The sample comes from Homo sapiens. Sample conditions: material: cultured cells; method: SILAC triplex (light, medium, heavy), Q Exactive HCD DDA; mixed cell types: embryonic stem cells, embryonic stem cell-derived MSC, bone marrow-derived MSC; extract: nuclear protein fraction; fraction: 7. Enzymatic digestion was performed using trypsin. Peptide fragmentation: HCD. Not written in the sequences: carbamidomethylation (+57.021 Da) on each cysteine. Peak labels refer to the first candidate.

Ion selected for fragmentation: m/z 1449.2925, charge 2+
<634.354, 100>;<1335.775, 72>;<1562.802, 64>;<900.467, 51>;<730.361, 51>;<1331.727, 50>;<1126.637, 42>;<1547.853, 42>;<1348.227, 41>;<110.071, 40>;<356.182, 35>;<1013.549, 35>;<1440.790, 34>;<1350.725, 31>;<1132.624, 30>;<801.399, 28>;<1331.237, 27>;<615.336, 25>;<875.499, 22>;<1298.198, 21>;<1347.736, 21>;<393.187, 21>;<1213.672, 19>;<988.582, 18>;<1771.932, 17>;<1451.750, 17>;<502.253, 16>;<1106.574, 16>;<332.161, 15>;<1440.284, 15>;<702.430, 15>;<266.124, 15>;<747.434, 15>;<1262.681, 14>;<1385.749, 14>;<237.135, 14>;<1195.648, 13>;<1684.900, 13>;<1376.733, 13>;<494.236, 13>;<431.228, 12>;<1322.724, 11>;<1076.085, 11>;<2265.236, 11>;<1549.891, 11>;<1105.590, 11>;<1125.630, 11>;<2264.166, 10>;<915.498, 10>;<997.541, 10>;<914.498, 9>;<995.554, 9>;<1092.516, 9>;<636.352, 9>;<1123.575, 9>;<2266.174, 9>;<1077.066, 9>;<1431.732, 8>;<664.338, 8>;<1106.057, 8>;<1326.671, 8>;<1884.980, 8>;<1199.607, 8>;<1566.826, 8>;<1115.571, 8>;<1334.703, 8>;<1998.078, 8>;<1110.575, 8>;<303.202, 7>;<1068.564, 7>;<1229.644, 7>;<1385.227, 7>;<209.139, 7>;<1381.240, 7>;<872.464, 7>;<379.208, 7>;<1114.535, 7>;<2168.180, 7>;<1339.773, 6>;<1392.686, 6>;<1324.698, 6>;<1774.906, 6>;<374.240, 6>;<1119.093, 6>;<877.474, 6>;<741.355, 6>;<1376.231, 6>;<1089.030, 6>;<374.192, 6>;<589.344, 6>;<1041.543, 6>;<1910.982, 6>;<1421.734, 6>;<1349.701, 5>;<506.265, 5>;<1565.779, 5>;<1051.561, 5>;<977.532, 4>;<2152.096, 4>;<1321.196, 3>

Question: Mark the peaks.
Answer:
| m/z | ion |
|---|---|
| 110.071 | immonium H |
| 209.139 | a2 |
| 237.135 | b2 |
| 266.124 | int(HQ) |
| 303.202 | y3 |
| 332.161 | int(PYA) |
| 356.182 | b3-H2O |
| 374.192 | b3 |
| 374.240 | y4 |
| 379.208 | int(HQI) |
| 431.228 | int(PYAV) |
| 494.236 | int(HQID) |
| 502.253 | b4 |
| 589.344 | int(PLHLGA) |
| 615.336 | b5 |
| 634.354 | y6 |
| 730.361 | b6 |
| 747.434 | y7 |
| 801.399 | b7 |
| 875.499 | y9 |
| 877.474 | y17-H2O²⁺ |
| 900.467 | b8 |
| 988.582 | y10 |
| 995.554 | b9-H2O |
| 1013.549 | b9 |
| 1076.085 | b20²⁺ |
| 1125.630 | y11 |
| 1126.637 | b10 |
| 1132.624 | b21²⁺ |
| 1195.648 | b11-H2O |
| 1213.672 | b11 |
| 1262.681 | b23²⁺ |
| 1298.198 | b24²⁺ |
| 1322.724 | y25-NH3²⁺ |
| 1331.237 | y25²⁺ |
| 1335.775 | y13 |
| 1347.736 | b25²⁺ |
| 1348.227 | b25²⁺ isotope |
| 1350.725 | b12 |
| 1376.231 | b26²⁺ |
| 1376.733 | b26²⁺ isotope |
| 1440.284 | prec-H2O²⁺ |
| 1440.790 | prec-NH3²⁺ |
| 1547.853 | y15 |
| 1562.802 | b14 |
| 1684.900 | y16 |
| 1771.932 | y17 |
| 2265.236 | y22-H2O |

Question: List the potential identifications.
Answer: HVHQIDAVLLSHPDPLHLGALPYAVGK (prob. 0.99)

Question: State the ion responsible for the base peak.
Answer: The peak at m/z 634.354 is the ion y6, which here means the last 6 residues (PYAVGK), charge 1+.